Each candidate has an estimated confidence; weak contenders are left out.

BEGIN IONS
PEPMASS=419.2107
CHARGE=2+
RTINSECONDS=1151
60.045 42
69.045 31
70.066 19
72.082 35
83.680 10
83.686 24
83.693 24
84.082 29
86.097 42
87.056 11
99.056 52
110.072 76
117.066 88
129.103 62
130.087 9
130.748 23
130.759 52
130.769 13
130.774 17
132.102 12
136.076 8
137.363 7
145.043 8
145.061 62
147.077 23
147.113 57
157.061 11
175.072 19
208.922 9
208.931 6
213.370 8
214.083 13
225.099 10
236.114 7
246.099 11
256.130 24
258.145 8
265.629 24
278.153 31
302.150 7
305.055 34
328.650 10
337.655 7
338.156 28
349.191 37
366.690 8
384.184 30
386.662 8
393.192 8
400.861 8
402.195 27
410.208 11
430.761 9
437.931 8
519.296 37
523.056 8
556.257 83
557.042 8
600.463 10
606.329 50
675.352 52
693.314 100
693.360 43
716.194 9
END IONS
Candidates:
- GSSSVAAMK | 99%
Modifications: none; Elemental formula: C33H60N10O13S; Calculated monoisotopic mass: 836.4062 Da; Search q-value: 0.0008; Protein match: Guanine nucleotide-binding protein G(I)/G(S)/G(O) subunit gamma-5 (GNG5, P63218); Protein positions: 3-11; Stretches of unproven order: G1-S2, V5-A6
Interpreted peaks: 60.05 (immonium S) | 72.08 (immonium V) | 84.08 (immonium K-NH3) | 117.07 (a2) | 129.10 (y1-H2O) | 130.09 (y1-NH3) | 145.06 (b2) | 147.11 (y1) | 214.08 (b3-H2O) | 258.15 (int(SVA)) | 278.15 (y2) | 349.19 (y3) | 410.21 (precursor-H2O++) | 519.30 (y5) | 606.33 (y6) | 675.35 (y7-H2O) | 693.36 (y7)

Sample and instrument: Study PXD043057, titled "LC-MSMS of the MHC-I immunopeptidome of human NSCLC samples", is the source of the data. Sample origin: Homo sapiens. The sample: material: lung tumor tissue; clinical group: non-small cell lung carcinoma; extract: MHC class I immunoprecipitation (W6/32), eluted peptides. No enzymatic digestion preceded the measurement of these peptides. Instrument used: orbitrap.